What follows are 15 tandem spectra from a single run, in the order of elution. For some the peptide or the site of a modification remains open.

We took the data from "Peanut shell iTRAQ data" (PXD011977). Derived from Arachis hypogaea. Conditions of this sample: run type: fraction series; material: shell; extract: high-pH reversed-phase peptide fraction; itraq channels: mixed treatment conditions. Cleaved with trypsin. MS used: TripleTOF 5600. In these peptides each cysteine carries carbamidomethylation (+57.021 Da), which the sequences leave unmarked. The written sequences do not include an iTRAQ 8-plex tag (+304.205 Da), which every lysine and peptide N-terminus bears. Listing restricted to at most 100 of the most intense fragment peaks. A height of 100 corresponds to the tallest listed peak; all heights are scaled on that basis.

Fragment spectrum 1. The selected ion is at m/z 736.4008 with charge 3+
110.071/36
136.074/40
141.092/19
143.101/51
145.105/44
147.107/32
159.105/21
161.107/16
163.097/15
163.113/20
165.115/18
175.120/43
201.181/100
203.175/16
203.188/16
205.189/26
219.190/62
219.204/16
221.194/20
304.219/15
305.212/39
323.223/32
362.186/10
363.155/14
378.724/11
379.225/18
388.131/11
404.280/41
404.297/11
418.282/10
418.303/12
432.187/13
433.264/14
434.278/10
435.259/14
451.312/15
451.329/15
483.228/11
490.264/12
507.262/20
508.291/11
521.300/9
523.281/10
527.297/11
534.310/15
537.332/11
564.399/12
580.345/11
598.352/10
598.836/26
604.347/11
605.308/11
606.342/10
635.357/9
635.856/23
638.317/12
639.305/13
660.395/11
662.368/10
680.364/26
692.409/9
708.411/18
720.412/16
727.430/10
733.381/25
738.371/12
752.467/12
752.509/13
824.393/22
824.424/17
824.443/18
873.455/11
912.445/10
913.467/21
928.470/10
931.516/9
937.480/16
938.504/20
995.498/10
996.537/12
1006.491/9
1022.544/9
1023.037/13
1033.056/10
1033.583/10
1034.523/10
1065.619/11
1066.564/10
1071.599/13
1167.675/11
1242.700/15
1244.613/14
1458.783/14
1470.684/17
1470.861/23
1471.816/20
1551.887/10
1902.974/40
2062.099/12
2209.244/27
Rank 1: KCSSAQLSVMQGFR
P(correct): 0.90
Precursor error: -0.3 ppm; Matched intensity: 14%; Residues whose order the peaks leave open: C2-S4, A5-Q6, S8-V9, Q11-F13
Labelled peaks: y1 175.120, tag ion 305.212, y3-NH3 362.186, y4 507.262, b4-H2O++ 527.297, b6++ 635.856, y5 638.317, b7++ 692.409, y7 824.393, y8 937.480, b4 1071.599, y13 1470.684, b9-H2O 1551.887

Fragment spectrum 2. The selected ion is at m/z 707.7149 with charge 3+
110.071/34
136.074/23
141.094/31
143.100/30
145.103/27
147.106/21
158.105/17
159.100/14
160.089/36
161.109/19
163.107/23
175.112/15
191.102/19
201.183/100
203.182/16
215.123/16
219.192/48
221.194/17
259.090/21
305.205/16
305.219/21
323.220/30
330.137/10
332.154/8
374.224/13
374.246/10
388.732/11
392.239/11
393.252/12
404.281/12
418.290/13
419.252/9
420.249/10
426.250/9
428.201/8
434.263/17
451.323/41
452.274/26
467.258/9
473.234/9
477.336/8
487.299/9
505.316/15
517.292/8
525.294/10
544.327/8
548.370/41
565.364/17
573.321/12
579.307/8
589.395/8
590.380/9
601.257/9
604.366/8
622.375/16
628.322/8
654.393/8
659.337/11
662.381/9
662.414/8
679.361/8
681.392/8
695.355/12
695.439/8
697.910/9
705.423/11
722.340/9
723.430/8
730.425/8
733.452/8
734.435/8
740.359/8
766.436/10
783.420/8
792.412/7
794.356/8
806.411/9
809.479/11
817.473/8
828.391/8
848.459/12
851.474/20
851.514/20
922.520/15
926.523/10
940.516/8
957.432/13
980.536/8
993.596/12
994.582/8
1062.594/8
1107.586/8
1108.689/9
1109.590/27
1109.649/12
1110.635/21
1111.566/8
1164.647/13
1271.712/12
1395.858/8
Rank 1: FIGTAGAASTMM(+15.99)NPK
P(correct): 0.70
Other contenders: FIGTAGAASTM(+15.99)MNPK - 0.20
Same sequence; the site is what is uncertain.
Labelled peaks under the best match: y1 451.323, b1 452.274, y2 548.370, b2 565.364, b3-H2O 604.366, b3 622.375, y3 662.414, a4 695.439, b4-H2O 705.423, b4 723.430, y4-NH3 792.412, b7 922.520, b9-H2O 1062.594

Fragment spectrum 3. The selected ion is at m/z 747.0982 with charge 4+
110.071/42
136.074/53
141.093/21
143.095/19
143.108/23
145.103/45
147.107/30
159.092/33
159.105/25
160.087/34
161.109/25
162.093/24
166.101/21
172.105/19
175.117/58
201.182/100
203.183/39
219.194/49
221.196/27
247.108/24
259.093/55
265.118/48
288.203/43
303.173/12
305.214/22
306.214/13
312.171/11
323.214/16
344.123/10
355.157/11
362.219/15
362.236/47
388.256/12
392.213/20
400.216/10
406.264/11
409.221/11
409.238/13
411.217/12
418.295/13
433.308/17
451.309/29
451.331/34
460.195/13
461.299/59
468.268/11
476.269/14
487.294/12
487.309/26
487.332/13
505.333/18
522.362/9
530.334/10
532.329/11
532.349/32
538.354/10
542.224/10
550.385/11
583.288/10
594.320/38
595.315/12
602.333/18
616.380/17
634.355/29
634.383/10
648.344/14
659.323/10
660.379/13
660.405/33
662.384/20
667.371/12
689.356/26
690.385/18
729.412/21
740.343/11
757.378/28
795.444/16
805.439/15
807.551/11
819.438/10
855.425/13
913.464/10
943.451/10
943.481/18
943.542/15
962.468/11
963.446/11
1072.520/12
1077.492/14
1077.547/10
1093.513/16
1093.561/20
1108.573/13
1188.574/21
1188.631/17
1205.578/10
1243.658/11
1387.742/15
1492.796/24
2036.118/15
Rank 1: GVAQCTGDLSPTECQDCLSDAIQR
P(correct): 0.99
Precursor error: +1.9 ppm; Matched intensity: 17%; Residues whose order the peaks leave open: C5-D8, L9-C14, C17-L18, A21-I22
Labelled peaks: y1 175.117, y2 303.173, b1 362.236, a2 433.308, b2 461.299, y4 487.294, b3 532.349, y5 602.333, b4 660.405, y6 689.356, y8 962.468, y9 1077.492, b8 1093.513, y10 1205.578

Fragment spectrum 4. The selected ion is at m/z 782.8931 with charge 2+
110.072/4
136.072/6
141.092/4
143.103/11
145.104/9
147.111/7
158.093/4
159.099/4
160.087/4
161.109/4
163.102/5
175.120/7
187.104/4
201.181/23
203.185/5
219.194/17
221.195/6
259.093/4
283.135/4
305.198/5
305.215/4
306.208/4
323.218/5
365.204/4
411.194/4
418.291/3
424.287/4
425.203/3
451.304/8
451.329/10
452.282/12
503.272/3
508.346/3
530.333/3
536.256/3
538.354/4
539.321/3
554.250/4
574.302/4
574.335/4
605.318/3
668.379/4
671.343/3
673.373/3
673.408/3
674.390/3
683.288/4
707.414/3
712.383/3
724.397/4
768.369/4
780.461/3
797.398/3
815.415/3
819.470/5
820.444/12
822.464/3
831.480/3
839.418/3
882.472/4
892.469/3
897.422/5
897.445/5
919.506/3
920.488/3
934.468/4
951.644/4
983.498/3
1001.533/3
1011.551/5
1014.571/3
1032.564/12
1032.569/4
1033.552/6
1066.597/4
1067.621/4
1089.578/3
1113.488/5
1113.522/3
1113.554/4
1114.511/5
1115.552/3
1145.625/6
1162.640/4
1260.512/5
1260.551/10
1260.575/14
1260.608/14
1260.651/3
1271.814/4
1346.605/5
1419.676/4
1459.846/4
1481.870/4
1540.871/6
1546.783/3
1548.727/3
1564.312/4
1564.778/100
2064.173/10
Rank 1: FSETLEEYSR
P(correct): 0.90
Precursor error: -0.5 ppm; Matched intensity: 25%; Residues whose order the peaks leave open: T4-L5, E7-S9
Labelled peaks: y1-NH3 158.093, y1 175.120, a1 424.287, b1 452.282, y4-H2O 536.256, b2 539.321, y4 554.250, y5 683.288, b5 882.472, y7 897.422, y9 1113.522, precursor 1564.778

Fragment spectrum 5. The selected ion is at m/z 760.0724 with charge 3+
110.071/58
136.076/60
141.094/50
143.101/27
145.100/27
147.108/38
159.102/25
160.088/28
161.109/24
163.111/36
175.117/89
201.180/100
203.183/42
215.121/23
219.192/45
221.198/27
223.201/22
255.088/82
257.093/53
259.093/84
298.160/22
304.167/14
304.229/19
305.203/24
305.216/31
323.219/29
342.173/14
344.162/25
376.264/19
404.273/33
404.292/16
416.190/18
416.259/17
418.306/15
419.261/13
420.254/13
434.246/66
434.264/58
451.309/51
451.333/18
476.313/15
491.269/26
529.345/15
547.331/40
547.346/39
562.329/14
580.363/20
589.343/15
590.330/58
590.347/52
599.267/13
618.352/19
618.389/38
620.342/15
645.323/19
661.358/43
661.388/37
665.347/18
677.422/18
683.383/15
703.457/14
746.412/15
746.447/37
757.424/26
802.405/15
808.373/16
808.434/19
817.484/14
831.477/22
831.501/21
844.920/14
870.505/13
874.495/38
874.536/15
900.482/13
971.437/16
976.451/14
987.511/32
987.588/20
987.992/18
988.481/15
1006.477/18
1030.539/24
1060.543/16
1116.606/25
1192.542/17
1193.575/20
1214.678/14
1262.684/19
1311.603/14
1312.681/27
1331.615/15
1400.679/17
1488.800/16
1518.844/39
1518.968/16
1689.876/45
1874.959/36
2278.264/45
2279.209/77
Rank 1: VADINLRGESEEPIFER
P(correct): 0.90
Precursor error: +2.0 ppm; Matched intensity: 12%; Residues whose order the peaks leave open: A2-D3, I4-N5, L6-R7, G8-E9, S10-E11, P13-F15
Labelled peaks: y1 175.117, y2 304.167, b3 590.347, y5 661.358, b5 817.484, y14++ 844.920, y8-H2O 988.481, y8 1006.477, y10 1192.542, y11-NH3 1331.615, b11 1488.800, y16 1874.959

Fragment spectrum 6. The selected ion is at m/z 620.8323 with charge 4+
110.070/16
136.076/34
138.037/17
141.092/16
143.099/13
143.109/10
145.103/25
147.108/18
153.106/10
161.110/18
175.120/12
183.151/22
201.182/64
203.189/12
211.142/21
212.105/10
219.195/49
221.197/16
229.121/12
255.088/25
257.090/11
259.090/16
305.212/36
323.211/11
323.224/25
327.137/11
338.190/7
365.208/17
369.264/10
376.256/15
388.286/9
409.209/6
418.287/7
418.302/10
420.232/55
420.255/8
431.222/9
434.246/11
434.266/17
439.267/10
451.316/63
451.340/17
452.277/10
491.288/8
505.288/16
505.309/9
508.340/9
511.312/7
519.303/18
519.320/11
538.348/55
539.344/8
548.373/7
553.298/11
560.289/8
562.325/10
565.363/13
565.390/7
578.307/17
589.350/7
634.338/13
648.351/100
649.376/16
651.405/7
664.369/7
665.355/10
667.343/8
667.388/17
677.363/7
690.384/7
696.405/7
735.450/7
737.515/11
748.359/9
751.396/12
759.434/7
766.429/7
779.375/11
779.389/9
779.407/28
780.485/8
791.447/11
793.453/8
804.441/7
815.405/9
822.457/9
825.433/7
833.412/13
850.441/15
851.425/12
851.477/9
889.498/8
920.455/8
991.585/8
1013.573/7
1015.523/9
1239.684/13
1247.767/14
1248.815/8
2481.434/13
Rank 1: DVEMASPILDNPNLESK
P(correct): 0.99
Precursor error: -3.6 ppm; Matched intensity: 28%; Residues whose order the peaks leave open: S6-N11, P12-N13
Labelled peaks: tag ion 305.212, b1 420.232, y1 451.316, b2 519.303, y2 538.348, PILDN internal 553.298, b3 648.351, y3-H2O 649.376, y3 667.388, a4 751.396, b4 779.389, y4 780.485, b5 850.441, y13++ 851.477, y6 991.585

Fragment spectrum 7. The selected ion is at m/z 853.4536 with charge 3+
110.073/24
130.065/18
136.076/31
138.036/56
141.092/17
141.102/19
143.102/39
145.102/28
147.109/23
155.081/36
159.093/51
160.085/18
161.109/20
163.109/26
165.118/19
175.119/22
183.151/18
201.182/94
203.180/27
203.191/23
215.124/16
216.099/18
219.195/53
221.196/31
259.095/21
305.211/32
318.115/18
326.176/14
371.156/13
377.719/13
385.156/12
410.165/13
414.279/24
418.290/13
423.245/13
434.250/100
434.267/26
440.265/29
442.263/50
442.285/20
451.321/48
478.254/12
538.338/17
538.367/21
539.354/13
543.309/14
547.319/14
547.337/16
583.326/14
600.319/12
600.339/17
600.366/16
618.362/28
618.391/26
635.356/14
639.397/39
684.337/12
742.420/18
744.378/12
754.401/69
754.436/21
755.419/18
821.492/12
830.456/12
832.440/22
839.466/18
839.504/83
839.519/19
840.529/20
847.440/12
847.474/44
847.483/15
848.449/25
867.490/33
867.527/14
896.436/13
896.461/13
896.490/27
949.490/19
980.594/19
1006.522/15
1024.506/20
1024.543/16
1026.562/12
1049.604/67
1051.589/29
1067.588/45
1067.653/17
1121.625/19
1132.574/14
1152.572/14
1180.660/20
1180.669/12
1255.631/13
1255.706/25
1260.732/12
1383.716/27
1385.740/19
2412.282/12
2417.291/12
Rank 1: ELAYDQWAPIPVSGMRPPAR
P(correct): 0.90
Precursor error: -1.1 ppm; Matched intensity: 18%; Residues whose order the peaks leave open: A3-D5, W7-P9, P11-R16, P17-A19
Labelled peaks: imm Y 136.076, imm W 159.093, y1 175.119, tag ion 305.211, y3-NH3 326.176, b1 434.250, y4 440.265, b2 547.337, b3-H2O 600.366, precursor-H2O+++ 847.440, b5 896.461, y18++ 1006.522, b6 1024.543, y10 1067.588, y11 1180.660

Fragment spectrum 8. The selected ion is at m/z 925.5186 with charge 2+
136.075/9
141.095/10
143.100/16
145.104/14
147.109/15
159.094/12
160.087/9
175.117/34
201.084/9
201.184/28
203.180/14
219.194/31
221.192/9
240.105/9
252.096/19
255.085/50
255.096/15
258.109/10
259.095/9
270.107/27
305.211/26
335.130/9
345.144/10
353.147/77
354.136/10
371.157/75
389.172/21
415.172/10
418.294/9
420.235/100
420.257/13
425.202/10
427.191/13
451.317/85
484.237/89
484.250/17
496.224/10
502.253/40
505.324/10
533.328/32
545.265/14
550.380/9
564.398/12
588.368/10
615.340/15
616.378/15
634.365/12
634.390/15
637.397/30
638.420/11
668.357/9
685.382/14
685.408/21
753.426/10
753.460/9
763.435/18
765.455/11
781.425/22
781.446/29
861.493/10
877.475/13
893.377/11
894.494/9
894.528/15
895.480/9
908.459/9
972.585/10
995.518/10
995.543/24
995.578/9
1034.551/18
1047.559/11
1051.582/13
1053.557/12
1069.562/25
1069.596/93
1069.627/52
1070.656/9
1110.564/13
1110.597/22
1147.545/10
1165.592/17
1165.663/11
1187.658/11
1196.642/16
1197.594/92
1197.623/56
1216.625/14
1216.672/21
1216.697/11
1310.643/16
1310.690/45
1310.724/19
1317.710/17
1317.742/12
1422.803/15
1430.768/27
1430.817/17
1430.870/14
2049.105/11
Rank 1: DLTFPSSIPASLAAR
P(correct): 0.90
Precursor error: -1.4 ppm; Matched intensity: 22%; Residues whose order the peaks leave open: P5-I8, P9-A14
Labelled peaks: y1 175.117, tag ion 305.211, b1 420.235, a2 505.324, b2 533.328, b3 634.365, y7 685.408, b4-H2O 763.435, b4 781.446, b7-H2O 1034.551, y11-H2O 1051.582, y11 1069.596, b8 1165.663, y12 1216.672, y13 1317.710, y14 1430.817

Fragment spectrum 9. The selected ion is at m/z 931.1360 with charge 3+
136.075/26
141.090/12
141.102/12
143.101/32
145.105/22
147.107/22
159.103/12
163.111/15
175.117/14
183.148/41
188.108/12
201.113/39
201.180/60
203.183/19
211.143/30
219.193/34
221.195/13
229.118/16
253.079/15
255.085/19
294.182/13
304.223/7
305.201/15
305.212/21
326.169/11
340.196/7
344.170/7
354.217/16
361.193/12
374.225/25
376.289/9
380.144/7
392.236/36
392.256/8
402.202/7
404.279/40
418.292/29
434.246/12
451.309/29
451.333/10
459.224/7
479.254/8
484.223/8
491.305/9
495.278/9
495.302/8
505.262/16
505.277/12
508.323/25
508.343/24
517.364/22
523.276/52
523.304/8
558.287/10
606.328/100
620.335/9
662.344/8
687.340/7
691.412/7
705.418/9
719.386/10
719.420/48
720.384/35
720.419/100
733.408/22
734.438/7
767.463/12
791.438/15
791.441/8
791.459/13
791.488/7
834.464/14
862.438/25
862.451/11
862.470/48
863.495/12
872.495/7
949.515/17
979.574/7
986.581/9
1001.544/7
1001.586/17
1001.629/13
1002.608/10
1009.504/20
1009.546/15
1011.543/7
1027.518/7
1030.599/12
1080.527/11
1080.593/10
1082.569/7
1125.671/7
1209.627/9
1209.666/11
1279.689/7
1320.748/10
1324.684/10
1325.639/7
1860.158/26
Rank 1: SMPIEFAEDSTYDPIAPDGK
P(correct): 0.99
Precursor error: -0.8 ppm; Matched intensity: 28%; Residues whose order the peaks leave open: S1-M2, A7-E8, D9-T11, Y12-D13, P14-I15, P17-D18, G19-K20
Labelled peaks: imm Y 136.075, tag ion 305.212, TYD internal 380.144, y2-NH3 491.305, b2-H2O 505.277, y2 508.343, b2 523.276, y3-NH3 606.328, b3 620.335, PIEFAE internal 687.340, y4 720.419, b4 733.408, y5 791.459, b5 862.470, y7 1001.586, b6 1009.546, b8 1209.627, y9 1279.689

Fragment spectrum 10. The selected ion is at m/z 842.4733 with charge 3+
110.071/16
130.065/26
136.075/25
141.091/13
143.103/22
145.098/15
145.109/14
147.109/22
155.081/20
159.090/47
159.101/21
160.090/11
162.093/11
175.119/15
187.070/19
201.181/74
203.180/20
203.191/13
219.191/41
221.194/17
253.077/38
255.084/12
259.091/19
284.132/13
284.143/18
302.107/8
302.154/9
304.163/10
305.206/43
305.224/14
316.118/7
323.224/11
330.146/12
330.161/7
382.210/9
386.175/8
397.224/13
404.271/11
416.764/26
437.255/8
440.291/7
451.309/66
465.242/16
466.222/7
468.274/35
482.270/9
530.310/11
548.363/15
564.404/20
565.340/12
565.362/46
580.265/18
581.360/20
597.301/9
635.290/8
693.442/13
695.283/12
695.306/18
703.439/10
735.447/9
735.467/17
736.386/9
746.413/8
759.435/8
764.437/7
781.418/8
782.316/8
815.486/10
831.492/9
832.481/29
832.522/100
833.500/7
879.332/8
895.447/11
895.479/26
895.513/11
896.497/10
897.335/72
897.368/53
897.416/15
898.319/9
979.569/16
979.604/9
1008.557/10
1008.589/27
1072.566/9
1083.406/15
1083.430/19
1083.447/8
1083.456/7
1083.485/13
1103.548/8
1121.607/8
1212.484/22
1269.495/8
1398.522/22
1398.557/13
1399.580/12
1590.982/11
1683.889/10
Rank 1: YIAENLPWIQYHELK
P(correct): 0.90
Precursor error: +1.6 ppm; Matched intensity: 13%; Residues whose order the peaks leave open: A3-N5, P7-I9, Q10-H12, L14-K15
Labelled peaks: imm H 110.071, imm Y 136.075, imm W 159.090, b1 468.274, y2 564.404, b2 581.360, y3 693.442, y9++ 759.435, b5 895.479, b6 1008.557, y6 1121.607
Likely interfering peptide: CDDSDWEGEFFPGINK (3+), giving y2 565.362, b2 580.265, y4 735.467, y5 832.522, b6 1083.430, b8 1269.495

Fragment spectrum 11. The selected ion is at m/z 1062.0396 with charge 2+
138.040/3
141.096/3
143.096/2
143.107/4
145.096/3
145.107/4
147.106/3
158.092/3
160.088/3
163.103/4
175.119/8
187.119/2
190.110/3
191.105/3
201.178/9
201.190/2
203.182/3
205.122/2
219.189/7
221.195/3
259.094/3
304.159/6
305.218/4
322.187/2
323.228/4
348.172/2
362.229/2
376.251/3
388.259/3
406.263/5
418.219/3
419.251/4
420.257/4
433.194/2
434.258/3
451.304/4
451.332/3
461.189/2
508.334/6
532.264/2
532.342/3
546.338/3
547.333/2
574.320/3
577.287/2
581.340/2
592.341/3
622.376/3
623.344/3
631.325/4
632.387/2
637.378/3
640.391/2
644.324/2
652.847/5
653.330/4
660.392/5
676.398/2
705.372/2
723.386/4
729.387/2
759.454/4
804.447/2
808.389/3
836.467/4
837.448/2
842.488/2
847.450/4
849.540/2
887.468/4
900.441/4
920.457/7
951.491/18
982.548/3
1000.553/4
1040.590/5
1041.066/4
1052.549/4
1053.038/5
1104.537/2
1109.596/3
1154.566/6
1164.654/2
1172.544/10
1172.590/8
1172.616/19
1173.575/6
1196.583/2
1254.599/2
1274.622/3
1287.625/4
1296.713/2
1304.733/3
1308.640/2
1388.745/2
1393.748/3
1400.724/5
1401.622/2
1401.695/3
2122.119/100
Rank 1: TWMLDPSEVEVVEER
P(correct): 0.99
Precursor error: +4.1 ppm; Matched intensity: 17%; Residues whose order the peaks leave open: P6-V11, V12-E13
Labelled peaks: y1-NH3 158.092, y1 175.119, y2 304.159, b1 406.263, y4 532.264, b2-H2O 574.320, b2 592.341, b3-H2O 705.372, b3 723.386, b4 836.467, b5 951.491, precursor-H2O++ 1053.038, y10-H2O 1154.566, y10 1172.590, y11 1287.625

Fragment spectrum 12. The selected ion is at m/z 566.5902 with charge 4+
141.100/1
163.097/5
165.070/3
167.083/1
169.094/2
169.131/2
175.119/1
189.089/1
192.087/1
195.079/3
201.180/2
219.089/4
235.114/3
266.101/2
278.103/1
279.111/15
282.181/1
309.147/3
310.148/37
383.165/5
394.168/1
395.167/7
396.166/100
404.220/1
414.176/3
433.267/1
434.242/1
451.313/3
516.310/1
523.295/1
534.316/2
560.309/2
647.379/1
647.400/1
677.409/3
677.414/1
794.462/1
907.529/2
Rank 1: QTIFLPVVGLVDPEK
P(correct): 0.90
Precursor error: -5.8 ppm; Matched intensity: 6%; Residues whose order the peaks leave open: L5-D12, P13-E14
Labelled peaks: b1 433.267, y1 451.313, b2-H2O 516.310, b2 534.316, b3 647.400, y3 677.414, b4 794.462, y14-NH3++ 907.529

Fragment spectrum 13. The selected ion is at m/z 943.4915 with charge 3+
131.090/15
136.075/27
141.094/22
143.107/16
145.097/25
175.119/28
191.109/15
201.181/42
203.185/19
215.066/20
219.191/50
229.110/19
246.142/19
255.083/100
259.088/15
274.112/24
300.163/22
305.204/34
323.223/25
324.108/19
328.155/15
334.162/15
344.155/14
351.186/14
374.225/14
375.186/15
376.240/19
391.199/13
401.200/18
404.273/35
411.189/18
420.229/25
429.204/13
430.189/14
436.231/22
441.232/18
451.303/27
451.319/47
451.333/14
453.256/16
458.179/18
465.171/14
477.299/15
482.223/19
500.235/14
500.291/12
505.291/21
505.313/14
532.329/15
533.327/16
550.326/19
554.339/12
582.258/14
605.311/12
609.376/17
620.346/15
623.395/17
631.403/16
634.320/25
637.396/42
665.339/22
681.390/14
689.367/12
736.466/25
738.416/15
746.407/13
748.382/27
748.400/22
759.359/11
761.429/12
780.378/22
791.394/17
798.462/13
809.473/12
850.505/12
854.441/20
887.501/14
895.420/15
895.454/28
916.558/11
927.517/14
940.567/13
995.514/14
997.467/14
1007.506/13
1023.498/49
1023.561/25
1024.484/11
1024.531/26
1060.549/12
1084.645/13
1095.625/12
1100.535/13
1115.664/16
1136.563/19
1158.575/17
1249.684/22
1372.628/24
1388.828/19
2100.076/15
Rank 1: AEENFQILDQLEDENVWK
P(correct): 0.90
Precursor error: +1.3 ppm; Matched intensity: 15%; Residues whose order the peaks leave open: A1-E2, E3-N4, D9-E14
Labelled peaks: y1 451.319, a2 477.299, b2 505.291, y2 637.396, y3 736.466, b4 748.382, y4 850.505, b5 895.454, a6 995.514, b6 1023.498, b8 1249.684

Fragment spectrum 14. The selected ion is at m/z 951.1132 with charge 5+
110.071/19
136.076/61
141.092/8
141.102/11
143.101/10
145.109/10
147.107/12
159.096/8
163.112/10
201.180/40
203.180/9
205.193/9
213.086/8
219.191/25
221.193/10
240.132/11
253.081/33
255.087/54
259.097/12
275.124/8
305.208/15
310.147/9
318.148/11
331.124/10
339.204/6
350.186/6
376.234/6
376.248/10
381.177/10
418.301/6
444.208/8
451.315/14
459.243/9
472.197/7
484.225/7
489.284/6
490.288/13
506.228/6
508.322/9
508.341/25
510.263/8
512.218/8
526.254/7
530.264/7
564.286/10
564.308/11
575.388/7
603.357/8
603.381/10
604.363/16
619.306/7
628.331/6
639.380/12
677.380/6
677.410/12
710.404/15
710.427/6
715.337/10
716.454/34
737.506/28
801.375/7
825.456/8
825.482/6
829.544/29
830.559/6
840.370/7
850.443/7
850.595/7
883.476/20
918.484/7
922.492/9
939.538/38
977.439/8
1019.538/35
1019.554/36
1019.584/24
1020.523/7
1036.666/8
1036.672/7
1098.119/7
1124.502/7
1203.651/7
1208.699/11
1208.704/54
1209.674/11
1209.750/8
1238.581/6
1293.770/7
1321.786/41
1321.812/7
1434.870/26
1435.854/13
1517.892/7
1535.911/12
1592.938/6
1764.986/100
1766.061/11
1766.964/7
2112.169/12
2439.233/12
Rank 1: KIGEGDLLTGGDLYATVFENSLMQHHIALPPDAMGK
P(correct): 0.99
Precursor error: +1.4 ppm; Matched intensity: 42%; Residues whose order the peaks leave open: G3-E4, G5-D6, Y14-A15, T16-I27, A28-L29, P31-D32
Labelled peaks: imm H 110.071, imm Y 136.076, tag ion 305.208, ENS internal 331.124, PPDA internal 381.177, ENSL internal 444.208, y1 451.315, HHIA internal 459.243, y2 508.341, PPDAM internal 512.218, y3 639.380, y4 710.404, b1 737.506, b11++ 825.482, b2 850.595, y6 922.492, b13++ 939.538, y7 1019.554, b4 1036.666, b16-H2O++ 1098.119, y9 1203.651, b6 1208.704, b7 1321.786, b8 1434.870, b9-H2O 1517.892, b9 1535.911, b10 1592.938, b12 1764.986, b15 2112.169

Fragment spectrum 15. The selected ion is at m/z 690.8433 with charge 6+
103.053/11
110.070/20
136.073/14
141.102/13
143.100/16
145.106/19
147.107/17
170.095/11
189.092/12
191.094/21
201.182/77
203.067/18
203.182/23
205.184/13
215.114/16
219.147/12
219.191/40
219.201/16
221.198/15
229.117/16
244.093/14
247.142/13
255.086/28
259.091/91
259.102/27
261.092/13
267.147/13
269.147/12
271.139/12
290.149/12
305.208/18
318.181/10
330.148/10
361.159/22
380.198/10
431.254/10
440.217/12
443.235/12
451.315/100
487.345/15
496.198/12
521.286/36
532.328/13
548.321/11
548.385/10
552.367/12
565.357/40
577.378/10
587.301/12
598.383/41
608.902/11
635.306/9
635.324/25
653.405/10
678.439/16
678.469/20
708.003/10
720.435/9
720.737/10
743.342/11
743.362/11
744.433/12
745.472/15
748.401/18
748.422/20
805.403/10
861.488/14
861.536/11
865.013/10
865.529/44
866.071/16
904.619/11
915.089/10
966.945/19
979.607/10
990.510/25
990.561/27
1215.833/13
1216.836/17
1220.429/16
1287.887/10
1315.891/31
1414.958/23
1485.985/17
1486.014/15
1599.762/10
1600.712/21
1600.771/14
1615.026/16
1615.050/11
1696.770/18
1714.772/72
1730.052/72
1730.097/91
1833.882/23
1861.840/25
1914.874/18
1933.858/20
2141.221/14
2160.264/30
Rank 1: TDNLLEHGGEDDNFAIVFAAMGVNMETAQFFK
P(correct): 0.90
Precursor error: -1.6 ppm; Matched intensity: 25%; Residues whose order the peaks leave open: T1-D2, E6-D11, I16-F30
Labelled peaks: imm H 110.070, GGE internal 244.093, GVN internal 271.139, FAA internal 290.149, tag ion 305.208, VFA internal 318.181, y1 451.315, b2 521.286, y2 598.383, b3 635.324, b11++ 743.362, b4 748.422, b5 861.488, b15++ 966.945, b12 1600.712, b13-H2O 1696.770, b13 1714.772, b14 1861.840, b15-H2O 1914.874
Likely interfering peptide: KRPLLVVAEDVESDALAMLILNK (5+), giving y2 565.357, y3 678.439, b6 1315.891, b7 1414.958, b9 1615.050